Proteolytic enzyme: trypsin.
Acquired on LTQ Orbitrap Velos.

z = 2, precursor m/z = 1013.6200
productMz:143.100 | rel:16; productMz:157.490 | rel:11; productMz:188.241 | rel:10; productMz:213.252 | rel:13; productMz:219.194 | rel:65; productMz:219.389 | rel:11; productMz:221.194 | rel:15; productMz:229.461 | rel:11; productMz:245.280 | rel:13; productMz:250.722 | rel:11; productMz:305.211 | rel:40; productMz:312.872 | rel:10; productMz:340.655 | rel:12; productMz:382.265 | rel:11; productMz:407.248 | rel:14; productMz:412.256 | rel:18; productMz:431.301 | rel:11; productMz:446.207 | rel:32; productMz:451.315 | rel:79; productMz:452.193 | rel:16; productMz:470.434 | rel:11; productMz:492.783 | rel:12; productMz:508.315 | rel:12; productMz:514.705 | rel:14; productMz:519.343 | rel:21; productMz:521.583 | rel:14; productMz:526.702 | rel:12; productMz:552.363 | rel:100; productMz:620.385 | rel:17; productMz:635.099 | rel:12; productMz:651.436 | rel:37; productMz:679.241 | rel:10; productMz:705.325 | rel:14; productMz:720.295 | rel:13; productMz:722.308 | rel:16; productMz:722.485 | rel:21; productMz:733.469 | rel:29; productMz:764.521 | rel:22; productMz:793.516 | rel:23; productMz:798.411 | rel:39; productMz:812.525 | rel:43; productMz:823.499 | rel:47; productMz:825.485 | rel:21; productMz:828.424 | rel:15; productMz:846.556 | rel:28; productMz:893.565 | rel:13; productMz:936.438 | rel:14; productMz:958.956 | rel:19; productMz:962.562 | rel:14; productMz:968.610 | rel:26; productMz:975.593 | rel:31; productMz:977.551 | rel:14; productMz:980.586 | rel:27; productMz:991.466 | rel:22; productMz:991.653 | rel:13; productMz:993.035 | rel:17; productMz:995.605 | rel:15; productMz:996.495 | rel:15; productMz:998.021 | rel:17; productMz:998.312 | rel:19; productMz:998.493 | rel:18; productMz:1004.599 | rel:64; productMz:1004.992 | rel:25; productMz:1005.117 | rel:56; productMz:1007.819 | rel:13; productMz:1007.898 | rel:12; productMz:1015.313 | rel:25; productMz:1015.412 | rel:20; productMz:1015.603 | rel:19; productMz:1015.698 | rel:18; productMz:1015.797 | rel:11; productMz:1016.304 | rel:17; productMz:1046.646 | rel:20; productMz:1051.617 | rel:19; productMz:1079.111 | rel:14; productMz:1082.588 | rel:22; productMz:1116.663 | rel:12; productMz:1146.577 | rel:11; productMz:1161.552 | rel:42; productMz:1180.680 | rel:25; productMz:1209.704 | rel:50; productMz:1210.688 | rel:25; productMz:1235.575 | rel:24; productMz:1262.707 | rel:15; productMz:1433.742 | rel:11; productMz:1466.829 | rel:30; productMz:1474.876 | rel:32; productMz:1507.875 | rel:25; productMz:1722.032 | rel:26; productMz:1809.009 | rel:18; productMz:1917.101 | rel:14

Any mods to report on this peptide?
Yes, it has an iTRAQ 8-plex tag on the N-terminus and an iTRAQ 8-plex tag on K13.

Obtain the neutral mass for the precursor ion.
Neutral mass = 2 × (m/z − 1.00728) = 2025.225 Da.

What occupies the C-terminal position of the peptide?
Lysine, written K.

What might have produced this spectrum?
(+304.21)-TLTLLEASELVTK(+304.21) - high

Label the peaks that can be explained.
whole tag 305.211; y1 451.315; b2 519.343; y2 552.363; b3 620.385; y3 651.436; b4 733.469; y4 764.521; b5 846.556; y5 893.565; y6-H2O 962.562; b6 975.593; y6 980.586; precursor-H2O²⁺ 1004.599; precursor-NH3²⁺ 1005.117; b7 1046.646; y7 1051.617; y8 1180.680; b9 1262.707; b11 1474.876; y11 1507.875

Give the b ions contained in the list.
b2, b3, b4, b5, b6, b7, b9 and b11.

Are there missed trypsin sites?
No, none.